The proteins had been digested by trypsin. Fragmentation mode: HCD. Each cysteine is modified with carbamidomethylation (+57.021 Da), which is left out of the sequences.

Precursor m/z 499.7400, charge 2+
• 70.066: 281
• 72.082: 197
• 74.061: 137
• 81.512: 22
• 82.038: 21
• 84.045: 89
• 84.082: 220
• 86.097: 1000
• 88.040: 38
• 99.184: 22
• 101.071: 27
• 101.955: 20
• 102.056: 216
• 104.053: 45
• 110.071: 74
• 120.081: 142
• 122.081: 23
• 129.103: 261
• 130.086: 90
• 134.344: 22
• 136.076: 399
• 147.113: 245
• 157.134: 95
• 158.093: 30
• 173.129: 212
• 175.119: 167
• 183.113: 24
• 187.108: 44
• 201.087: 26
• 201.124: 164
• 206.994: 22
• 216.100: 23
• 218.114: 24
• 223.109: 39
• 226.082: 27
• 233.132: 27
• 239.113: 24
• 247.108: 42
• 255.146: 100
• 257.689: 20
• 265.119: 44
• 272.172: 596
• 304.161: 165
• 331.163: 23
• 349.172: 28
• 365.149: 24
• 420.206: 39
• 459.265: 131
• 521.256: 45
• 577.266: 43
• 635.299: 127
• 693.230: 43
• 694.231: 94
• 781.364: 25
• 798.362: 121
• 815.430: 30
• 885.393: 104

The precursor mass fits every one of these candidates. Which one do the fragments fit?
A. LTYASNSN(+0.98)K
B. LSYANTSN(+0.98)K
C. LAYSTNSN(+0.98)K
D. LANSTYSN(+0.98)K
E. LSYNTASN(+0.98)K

Candidate E. The matched b and y ions number 3 for A, 6 for B, 3 for C, 3 for D and 8 for E.

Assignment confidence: firm
What each peak is:
- imm(L/I), 86.097
- imm(Y), 136.076
- y1-H2O, 129.103
- y1, 147.113
- imm(K-NH3), 84.082
- a2, 173.129
- b2, 201.124
- imm(T), 74.061
- y6, 635.299
- y7, 798.362
- y8, 885.393
- y1-NH3, 130.086
- y5, 521.256
- y4, 420.206
- y3, 349.172
- b2-H2O, 183.113
- y3-H2O, 331.163
- internal-NT, 216.100